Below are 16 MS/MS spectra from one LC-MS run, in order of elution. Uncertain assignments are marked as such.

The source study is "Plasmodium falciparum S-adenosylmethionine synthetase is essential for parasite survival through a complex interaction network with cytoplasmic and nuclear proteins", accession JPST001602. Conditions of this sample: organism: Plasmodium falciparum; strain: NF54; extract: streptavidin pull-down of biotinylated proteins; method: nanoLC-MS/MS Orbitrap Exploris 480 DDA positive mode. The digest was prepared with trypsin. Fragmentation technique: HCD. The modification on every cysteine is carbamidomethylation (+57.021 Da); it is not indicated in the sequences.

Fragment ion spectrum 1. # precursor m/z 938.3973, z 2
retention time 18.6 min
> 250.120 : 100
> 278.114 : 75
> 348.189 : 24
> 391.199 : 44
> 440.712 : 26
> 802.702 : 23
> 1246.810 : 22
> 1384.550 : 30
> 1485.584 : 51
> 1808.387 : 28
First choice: NYITYDNDHDNYSNK
Confidence: 90%
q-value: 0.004
Precursor neutral mass: 1874.780 Da
Matched peaks: {"a2": 250.120, "b2": 278.114, "y12": 1485.584, "b3": 391.199, "y11": 1384.550, "y3": 348.189}

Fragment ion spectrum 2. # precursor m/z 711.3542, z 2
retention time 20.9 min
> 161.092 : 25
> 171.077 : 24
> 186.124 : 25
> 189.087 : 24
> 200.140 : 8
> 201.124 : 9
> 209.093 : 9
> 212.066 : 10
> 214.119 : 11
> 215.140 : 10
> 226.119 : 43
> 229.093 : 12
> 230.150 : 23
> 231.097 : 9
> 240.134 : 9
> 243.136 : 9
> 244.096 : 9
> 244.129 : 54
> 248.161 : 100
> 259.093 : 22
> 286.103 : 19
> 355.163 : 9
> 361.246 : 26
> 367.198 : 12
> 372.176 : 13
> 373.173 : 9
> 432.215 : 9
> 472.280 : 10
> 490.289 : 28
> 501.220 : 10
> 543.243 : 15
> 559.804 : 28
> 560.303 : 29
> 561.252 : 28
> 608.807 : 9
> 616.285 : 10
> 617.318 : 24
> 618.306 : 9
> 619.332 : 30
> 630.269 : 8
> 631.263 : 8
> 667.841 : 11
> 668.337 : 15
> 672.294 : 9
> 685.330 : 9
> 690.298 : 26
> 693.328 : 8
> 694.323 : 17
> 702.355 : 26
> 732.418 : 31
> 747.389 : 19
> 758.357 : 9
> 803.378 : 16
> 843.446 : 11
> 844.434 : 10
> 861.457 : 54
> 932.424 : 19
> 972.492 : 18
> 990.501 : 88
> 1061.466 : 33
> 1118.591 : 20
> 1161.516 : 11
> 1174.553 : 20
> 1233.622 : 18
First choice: STDKEEIEELTK
Confidence: 99%
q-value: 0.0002
Precursor neutral mass: 1420.694 Da
Matched peaks: {"y2": 248.161, "y8": 990.501, "internal DK": 244.129, "y7": 861.457, "b9": 1061.466, "y6": 732.418, "y5": 619.332, "y9++ isotope": 560.303, "b5": 561.252, "y4": 490.289, "y9++": 559.804, "y3": 361.246, "b6": 690.298, "precursor-H2O++": 702.355, "a2": 161.092, "b2": 189.087, "b2-H2O": 171.077, "y10++": 617.318, "y2-H2O": 230.150, "internal EE": 259.093, "y9": 1118.591, "b10": 1174.553, "b3-H2O": 286.103, "b8": 932.424, "y10": 1233.622, "y8-H2O": 972.492, "b7": 803.378, "y11++ isotope": 668.337, "b5-H2O": 543.243, "internal EEI": 372.176, "y11++": 667.841, "y7-H2O": 843.446, "internal LT": 215.140, "y4-H2O": 472.280, "y7-NH3": 844.434, "internal EEIE": 501.220, "internal DKE-H2O": 355.163, "b6-H2O": 672.294, "b4": 432.215, "internal EE-CO": 231.097, "y10-NH3++": 608.807, "internal DKE": 373.173, "internal EI": 243.136}

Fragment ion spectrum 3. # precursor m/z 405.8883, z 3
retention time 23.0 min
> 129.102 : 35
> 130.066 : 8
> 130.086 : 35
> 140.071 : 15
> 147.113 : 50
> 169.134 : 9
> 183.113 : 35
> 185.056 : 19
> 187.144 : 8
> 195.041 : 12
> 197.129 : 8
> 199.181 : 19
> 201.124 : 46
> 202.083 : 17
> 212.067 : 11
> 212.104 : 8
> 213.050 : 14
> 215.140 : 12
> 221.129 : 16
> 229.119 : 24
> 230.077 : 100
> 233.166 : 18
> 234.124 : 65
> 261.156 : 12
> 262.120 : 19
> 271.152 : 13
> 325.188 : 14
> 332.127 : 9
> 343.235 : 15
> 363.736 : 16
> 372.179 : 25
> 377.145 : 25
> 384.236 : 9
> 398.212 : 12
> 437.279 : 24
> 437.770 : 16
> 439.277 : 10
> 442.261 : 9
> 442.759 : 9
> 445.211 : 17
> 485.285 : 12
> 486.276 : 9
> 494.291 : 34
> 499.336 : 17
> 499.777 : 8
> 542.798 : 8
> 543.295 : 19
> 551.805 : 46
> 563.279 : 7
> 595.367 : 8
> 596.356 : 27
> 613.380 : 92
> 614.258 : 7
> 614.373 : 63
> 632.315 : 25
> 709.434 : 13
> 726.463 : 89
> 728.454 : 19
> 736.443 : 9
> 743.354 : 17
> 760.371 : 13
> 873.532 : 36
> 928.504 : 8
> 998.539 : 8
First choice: QTLLQSFHNK
Confidence: 90%
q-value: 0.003
Precursor neutral mass: 1214.643 Da
Matched peaks: {"y1": 147.113, "y1-NH3": 130.086, "y1-H2O": 129.102, "y6-NH3++": 372.179, "y5": 632.315, "y6-NH3": 743.354, "b3-H2O": 325.188, "y6": 760.371, "y2": 261.156, "y3": 398.212, "b2-H2O": 212.104}
Apparently also in the isolation window: LDNFINRPVK (3+), giving b2 229.119, y3 343.235, y4 499.336, y5 613.380, y6 726.463, y7 873.532

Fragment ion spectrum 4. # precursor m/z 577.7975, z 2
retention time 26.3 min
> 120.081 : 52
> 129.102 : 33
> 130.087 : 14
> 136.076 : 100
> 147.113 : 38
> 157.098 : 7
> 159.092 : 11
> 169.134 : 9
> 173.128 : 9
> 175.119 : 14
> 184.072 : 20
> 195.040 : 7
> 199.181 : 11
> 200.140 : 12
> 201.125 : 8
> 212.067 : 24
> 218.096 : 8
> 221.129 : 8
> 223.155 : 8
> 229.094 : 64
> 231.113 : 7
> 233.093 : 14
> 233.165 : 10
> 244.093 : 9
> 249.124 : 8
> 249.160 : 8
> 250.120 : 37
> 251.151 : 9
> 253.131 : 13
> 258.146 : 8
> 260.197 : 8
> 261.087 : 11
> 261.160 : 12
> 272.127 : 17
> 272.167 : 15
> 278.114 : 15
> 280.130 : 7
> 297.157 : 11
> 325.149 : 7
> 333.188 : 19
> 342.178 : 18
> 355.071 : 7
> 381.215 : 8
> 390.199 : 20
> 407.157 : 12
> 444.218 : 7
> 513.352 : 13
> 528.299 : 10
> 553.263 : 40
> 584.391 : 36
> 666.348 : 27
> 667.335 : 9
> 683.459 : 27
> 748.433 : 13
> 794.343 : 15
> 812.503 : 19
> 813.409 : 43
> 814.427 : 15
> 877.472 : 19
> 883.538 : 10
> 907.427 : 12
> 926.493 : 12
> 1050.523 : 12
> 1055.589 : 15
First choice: NNIFIYNEK
Confidence: 99%
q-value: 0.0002
Precursor neutral mass: 1153.580 Da
Matched peaks: {"immonium Y": 136.076, "b2": 229.094, "immonium F": 120.081, "y6": 813.409, "y4": 553.263, "y1": 147.113, "internal YN-CO": 250.120, "y1-H2O": 129.102, "y5": 666.348, "b2-NH3": 212.067, "y3": 390.199, "b3": 342.178, "internal YN": 278.114, "y1-NH3": 130.087, "y7": 926.493, "internal YNE": 407.157, "internal IF": 261.160, "internal IF-CO": 233.165, "internal NE": 244.093, "y2-H2O": 258.146, "b3-NH3": 325.149}

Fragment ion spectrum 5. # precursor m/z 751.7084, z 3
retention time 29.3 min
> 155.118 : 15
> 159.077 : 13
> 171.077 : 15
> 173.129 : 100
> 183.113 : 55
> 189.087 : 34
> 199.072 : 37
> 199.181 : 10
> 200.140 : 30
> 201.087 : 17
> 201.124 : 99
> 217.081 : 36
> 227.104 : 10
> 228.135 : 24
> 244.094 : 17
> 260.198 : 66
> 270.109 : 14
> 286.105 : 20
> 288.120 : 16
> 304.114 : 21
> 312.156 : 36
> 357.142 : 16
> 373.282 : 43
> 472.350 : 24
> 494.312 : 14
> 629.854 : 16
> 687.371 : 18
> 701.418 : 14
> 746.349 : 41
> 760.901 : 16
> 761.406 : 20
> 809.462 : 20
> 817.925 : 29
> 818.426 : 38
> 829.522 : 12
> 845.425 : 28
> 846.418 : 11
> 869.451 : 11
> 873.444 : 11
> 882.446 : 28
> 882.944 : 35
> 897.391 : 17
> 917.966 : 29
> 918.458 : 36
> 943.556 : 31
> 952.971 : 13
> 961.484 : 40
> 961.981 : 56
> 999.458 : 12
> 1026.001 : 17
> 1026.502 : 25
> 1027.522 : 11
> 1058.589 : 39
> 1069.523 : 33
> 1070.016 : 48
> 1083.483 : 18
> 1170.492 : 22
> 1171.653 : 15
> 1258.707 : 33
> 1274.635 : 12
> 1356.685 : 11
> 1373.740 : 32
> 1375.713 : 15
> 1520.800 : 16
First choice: RESIMEVPEVNCPHIDISK
Confidence: 60%
Precursor neutral mass: 2252.103 Da
Matched peaks: {"b6": 746.349, "b7": 845.425, "y7": 809.462}

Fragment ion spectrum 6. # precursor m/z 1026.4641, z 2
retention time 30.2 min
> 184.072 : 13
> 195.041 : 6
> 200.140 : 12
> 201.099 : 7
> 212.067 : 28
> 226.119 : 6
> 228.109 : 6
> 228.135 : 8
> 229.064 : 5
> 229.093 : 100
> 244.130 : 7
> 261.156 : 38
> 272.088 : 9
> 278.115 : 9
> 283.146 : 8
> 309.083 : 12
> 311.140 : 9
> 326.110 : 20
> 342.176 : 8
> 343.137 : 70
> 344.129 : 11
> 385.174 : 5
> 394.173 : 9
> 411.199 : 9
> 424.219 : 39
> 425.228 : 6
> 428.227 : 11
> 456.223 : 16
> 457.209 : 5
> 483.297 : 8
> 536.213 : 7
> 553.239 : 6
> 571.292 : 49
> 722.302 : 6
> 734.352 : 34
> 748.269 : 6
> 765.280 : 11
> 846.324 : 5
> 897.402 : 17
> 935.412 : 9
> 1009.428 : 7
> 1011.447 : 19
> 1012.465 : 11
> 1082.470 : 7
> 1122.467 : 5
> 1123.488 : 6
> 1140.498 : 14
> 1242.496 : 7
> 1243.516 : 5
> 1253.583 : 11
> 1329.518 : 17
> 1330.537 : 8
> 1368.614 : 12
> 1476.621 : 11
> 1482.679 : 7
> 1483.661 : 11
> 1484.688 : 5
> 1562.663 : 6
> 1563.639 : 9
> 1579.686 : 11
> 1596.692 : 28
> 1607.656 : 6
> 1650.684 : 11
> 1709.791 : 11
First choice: NNNINNDLENYYFYNK
Confidence: 99%
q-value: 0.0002
Precursor neutral mass: 2050.914 Da
Matched peaks: {"b2": 229.093, "b3": 343.137, "y4": 571.292, "y3": 424.219, "y2": 261.156, "y5": 734.352, "y12": 1596.692, "b2-NH3": 212.067, "b3-NH3": 326.110, "y7": 1011.447, "y6": 897.402, "b4": 456.223, "y8": 1140.498, "internal NI-CO": 200.140, "y10": 1368.614, "y9": 1253.583, "y12-NH3": 1579.686, "a4": 428.227, "y13": 1709.791, "internal NY": 278.115, "internal YF": 311.140, "internal YF-CO": 283.146, "internal NI": 228.135, "internal NNI": 342.176, "y2-NH3": 244.130, "a2": 201.099, "y11": 1482.679, "b5-NH3": 553.239, "y8-NH3": 1123.488}

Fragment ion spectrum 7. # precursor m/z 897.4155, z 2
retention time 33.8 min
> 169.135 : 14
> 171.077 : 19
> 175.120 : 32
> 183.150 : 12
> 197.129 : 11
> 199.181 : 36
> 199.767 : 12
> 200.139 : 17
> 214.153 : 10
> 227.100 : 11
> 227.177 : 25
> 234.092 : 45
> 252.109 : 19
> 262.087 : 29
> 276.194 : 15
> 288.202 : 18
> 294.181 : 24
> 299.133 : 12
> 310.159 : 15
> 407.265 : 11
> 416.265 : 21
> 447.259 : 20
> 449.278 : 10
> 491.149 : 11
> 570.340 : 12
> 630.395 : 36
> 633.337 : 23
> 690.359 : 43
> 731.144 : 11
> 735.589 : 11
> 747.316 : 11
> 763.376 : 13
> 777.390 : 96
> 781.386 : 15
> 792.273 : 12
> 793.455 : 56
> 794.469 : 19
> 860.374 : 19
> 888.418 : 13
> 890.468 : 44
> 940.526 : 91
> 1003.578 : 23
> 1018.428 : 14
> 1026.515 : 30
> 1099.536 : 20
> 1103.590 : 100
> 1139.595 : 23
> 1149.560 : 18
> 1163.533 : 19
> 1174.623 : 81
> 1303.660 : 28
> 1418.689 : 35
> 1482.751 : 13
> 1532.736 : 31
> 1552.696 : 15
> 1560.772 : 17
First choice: CTNDEAYFYTLQIR
Confidence: 99%
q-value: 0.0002
Precursor neutral mass: 1792.816 Da
Matched peaks: {"y8": 1103.590, "y7": 940.526, "y9": 1174.623, "y6": 793.455, "a2": 234.092, "y5": 630.395, "y11": 1418.689, "y1": 175.120, "y12": 1532.736, "b2": 262.087, "y10": 1303.660, "y3": 416.265, "y2": 288.202, "precursor-H2O++": 888.418, "b4": 491.149}

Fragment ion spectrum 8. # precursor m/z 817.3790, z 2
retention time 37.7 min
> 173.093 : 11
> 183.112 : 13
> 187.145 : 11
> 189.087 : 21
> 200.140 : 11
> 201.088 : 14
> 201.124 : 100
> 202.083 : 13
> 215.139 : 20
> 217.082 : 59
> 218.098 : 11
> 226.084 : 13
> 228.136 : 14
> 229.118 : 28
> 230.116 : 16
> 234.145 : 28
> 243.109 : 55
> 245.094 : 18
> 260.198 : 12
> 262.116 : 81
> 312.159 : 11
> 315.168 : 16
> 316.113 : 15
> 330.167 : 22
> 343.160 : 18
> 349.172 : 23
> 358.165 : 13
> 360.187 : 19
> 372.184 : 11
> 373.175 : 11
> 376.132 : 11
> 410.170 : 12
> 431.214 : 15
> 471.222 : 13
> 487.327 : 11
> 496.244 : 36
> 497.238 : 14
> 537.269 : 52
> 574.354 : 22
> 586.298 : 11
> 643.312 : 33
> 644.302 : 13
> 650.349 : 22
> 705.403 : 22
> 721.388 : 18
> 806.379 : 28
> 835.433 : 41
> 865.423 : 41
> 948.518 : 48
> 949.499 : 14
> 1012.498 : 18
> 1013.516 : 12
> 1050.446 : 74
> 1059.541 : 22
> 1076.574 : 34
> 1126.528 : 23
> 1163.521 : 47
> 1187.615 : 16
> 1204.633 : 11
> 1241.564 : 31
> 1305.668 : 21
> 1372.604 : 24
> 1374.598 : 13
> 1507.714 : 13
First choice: DLNQIDEYFFDSK
Confidence: 99%
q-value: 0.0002
Precursor neutral mass: 1632.743 Da
Matched peaks: {"a2": 201.124, "y8": 1050.446, "y9": 1163.521, "y4": 496.244, "y5": 643.312, "b2": 229.118, "y2": 234.145, "y6": 806.379, "y3": 349.172, "b3": 343.160, "a3": 315.168, "b4": 471.222, "internal FFD": 410.170}
Apparently also in the isolation window: SELTQQLNALFQDK (2+), giving b2 217.082, b3 330.167, b4 431.214, y4 537.269, y5 650.349, y6 721.388, y7 835.433, y8 948.518, y9 1076.574, y10 1204.633

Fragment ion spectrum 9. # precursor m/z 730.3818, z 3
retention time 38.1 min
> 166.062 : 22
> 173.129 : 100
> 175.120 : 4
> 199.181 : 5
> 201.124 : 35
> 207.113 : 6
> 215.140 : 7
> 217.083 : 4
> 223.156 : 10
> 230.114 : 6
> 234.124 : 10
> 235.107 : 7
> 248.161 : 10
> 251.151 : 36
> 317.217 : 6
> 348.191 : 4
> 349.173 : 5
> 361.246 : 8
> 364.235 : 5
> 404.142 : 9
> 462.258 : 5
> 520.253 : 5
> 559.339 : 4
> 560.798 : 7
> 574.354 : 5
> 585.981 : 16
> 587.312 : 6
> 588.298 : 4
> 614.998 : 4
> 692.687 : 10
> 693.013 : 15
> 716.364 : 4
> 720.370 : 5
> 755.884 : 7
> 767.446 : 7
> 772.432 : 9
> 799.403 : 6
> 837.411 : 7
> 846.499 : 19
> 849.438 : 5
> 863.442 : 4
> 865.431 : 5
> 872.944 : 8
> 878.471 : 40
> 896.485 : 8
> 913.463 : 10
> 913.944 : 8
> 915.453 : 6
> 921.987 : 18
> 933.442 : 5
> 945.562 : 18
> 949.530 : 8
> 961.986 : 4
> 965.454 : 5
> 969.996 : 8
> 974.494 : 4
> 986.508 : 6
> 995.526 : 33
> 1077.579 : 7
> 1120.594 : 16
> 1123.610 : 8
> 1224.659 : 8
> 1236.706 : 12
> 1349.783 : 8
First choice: IHIDEDNKFQDFLNVITK
Confidence: 90%
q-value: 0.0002
Precursor neutral mass: 2188.124 Da
Matched peaks: {"b2": 251.151, "y17+++": 692.687, "y2": 248.161, "y15++": 913.463, "a2": 223.156, "y16++": 969.996, "y8": 949.530, "y10": 1224.659, "y3": 361.246, "y9": 1077.579, "b3": 364.235, "y5": 574.354, "b8": 965.454}

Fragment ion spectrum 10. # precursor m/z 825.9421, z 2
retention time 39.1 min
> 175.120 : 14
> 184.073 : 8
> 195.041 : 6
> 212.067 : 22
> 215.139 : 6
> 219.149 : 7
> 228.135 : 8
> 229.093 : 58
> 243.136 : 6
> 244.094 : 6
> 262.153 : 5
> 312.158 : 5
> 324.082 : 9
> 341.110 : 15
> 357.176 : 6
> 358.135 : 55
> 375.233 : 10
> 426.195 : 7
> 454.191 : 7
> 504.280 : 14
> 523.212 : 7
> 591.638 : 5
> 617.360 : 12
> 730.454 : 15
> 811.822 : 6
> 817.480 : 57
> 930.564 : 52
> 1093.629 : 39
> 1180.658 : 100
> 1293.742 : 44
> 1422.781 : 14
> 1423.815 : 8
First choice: NNELSYISLIEISR
Confidence: 99%
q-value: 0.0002
Precursor neutral mass: 1649.870 Da
Matched peaks: {"y10": 1180.658, "b2": 229.093, "y7": 817.480, "b3": 358.135, "y8": 930.564, "y11": 1293.742, "y9": 1093.629, "b2-NH3": 212.067, "b3-NH3": 341.110, "y6": 730.454, "y4": 504.280, "y12": 1422.781, "y1": 175.120, "y5": 617.360, "y3": 375.233, "b4-NH3": 454.191, "internal NEL": 357.176, "internal EL": 243.136, "internal NE": 244.094, "internal EL-CO": 215.139, "y2": 262.153}

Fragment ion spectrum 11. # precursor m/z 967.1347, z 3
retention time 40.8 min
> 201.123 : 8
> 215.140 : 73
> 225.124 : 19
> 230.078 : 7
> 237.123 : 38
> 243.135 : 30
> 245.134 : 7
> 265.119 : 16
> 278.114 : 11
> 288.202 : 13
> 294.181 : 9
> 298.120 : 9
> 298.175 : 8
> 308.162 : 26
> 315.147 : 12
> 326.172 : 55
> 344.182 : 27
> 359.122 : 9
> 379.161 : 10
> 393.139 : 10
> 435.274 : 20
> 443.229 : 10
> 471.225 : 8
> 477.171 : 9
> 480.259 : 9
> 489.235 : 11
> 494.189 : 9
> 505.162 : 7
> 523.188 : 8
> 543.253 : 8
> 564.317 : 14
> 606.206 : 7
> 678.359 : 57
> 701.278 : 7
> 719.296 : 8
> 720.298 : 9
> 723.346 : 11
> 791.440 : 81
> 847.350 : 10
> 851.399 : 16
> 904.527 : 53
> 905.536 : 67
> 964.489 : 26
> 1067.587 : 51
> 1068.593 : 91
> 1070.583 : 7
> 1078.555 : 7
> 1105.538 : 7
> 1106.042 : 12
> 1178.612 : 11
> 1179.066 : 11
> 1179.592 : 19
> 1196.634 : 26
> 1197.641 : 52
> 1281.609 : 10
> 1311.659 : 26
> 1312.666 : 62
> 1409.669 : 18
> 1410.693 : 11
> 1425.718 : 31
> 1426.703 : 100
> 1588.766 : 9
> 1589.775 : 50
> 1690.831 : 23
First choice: LDWQFNTLSDKEDETILQNEWFK
Confidence: 90%
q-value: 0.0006
Precursor neutral mass: 2898.382 Da
Matched peaks: {"y7": 964.489, "y6": 851.399, "y19++": 1179.066, "y5": 723.346, "y9": 1178.612, "y3": 480.259, "y2": 294.181, "b4": 543.253, "a2": 201.123, "b9": 1105.538}

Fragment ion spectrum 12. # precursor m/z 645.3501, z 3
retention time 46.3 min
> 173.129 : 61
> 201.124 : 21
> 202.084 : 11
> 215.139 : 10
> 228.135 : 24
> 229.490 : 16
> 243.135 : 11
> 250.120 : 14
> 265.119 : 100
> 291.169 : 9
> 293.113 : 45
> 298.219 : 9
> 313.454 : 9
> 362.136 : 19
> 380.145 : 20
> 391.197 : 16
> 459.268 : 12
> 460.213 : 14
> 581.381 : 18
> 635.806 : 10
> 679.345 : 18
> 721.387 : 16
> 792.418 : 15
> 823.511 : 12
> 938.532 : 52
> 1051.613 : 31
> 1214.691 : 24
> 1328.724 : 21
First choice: YESILNYIDEIHAILK
Confidence: 99%
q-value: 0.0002
Precursor neutral mass: 1933.028 Da
Matched peaks: {"a2": 265.119, "internal SI-CO": 173.129, "y8": 938.532, "b2": 293.113, "y9": 1051.613, "internal LN": 228.135, "y10": 1214.691, "y11": 1328.724, "internal SI": 201.124, "b3": 380.145, "b3-H2O": 362.136, "y5": 581.381, "internal LNY": 391.197, "y7": 823.511, "internal EI": 243.135, "internal EI-CO": 215.139}

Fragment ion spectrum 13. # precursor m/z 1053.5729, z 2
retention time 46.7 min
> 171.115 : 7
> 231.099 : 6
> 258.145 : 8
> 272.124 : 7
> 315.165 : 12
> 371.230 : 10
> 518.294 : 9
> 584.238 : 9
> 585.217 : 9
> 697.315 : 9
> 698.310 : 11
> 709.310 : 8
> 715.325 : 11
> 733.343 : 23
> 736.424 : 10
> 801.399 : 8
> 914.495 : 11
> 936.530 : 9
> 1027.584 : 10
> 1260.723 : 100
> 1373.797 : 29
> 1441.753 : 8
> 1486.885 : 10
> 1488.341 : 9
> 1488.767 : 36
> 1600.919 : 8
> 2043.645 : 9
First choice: STTESNIIPQVSIFELLSK
Confidence: 90%
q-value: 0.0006
Precursor neutral mass: 2105.131 Da
Matched peaks: {"y11": 1260.723, "y12": 1373.797, "b7": 733.343, "internal SNI": 315.165, "b7-H2O": 715.325, "y13": 1486.885, "y6": 736.424, "y8": 936.530, "y14": 1600.919, "b3-H2O": 272.124, "internal TE": 231.099}

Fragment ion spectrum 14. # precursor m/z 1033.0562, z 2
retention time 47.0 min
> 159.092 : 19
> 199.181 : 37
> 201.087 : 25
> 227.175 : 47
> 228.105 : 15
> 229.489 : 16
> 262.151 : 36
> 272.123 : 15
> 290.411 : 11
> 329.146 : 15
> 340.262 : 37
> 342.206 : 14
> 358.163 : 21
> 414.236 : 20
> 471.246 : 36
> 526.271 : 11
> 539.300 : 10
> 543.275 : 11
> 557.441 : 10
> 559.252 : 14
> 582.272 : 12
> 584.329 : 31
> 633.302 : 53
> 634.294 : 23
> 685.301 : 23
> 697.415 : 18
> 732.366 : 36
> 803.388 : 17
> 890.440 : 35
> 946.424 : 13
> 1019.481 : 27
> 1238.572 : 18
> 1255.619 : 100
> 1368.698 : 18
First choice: LILIDEIPVLNFCYNTK
Confidence: 90%
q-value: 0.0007
Precursor neutral mass: 2064.098 Da
Matched peaks: {"y10": 1255.619, "b2": 227.175, "a2": 199.181, "b3": 340.262, "internal LIDE": 471.246, "y5": 685.301, "internal IDE": 358.163, "y10-NH3": 1238.572, "b6": 697.415, "y11": 1368.698, "internal LID": 342.206, "y7": 946.424}

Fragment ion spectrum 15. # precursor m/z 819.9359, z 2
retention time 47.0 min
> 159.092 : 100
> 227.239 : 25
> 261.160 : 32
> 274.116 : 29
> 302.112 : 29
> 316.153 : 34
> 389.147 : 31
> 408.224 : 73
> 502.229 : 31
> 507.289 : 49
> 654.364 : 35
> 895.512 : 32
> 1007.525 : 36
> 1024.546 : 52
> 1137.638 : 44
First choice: ISDWLEQLFVFNK
Confidence: 99%
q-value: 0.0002
Precursor neutral mass: 1637.857 Da
Matched peaks: {"immonium W": 159.092, "y3": 408.224, "y8": 1024.546, "y4": 507.289, "y9": 1137.638, "y8-NH3": 1007.525, "y5": 654.364, "b3": 316.153, "y2": 261.160, "y7": 895.512, "internal SDW": 389.147, "b4": 502.229}

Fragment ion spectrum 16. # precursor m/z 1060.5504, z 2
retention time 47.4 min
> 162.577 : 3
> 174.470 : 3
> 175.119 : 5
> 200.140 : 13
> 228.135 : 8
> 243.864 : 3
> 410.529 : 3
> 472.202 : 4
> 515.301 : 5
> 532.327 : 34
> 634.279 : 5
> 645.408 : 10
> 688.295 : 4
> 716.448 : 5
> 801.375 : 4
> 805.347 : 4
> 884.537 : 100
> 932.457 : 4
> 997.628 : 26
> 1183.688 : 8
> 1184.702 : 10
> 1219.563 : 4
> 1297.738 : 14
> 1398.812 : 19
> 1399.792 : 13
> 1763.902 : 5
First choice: NLEDSYTNWIPAAIPFLR
Confidence: 99%
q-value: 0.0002
Precursor neutral mass: 2119.086 Da
Matched peaks: {"y8": 884.537, "y4": 532.327, "y9": 997.628, "y12": 1398.812, "y11": 1297.738, "a2": 200.140, "y5": 645.408, "b2": 228.135, "y10": 1183.688, "y1": 175.119, "y6": 716.448, "y4-NH3": 515.301, "y15": 1763.902, "b4": 472.202, "b7-H2O": 805.347}